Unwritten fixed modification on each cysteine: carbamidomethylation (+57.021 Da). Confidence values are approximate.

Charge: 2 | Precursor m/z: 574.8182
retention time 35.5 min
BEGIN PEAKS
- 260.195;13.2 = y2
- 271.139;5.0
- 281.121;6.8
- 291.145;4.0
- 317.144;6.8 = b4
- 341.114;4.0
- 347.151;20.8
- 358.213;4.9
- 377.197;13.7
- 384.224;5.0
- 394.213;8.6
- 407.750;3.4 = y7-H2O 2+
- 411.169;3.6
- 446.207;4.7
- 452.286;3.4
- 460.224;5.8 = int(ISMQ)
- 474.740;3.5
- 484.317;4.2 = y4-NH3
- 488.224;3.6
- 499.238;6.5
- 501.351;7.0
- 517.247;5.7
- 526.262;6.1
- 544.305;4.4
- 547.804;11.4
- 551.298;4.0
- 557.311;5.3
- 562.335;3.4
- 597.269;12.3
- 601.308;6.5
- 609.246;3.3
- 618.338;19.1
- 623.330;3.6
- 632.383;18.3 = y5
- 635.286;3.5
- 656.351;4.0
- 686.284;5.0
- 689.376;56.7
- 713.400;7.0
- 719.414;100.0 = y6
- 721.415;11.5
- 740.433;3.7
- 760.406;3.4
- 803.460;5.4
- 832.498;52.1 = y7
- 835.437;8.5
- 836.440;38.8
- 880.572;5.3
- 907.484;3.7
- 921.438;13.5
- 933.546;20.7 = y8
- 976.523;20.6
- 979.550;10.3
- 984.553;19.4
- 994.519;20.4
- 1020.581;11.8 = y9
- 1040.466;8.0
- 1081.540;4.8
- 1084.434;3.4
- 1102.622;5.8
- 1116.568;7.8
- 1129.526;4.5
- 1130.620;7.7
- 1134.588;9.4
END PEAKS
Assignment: GASTISMQLIK (prob. 99%)
PTMs: none; Elemental formula: C49H89N13O16S; Calculated mass: 1147.6271 Da; Precursor mass error: -4.6 ppm; Share of listed intensity explained: 33%; Bonds covered: 6 of 10; Observed mass: 1147.622 Da; Stretches of unproven order: G1-A2, M7-L9, I10-K11

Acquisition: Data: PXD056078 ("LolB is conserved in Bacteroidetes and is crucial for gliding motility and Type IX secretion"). The analysed material came from Flavobacterium johnsoniae. Proteolysis: trypsin. The experiment used timsTOF Pro as its mass spectrometer.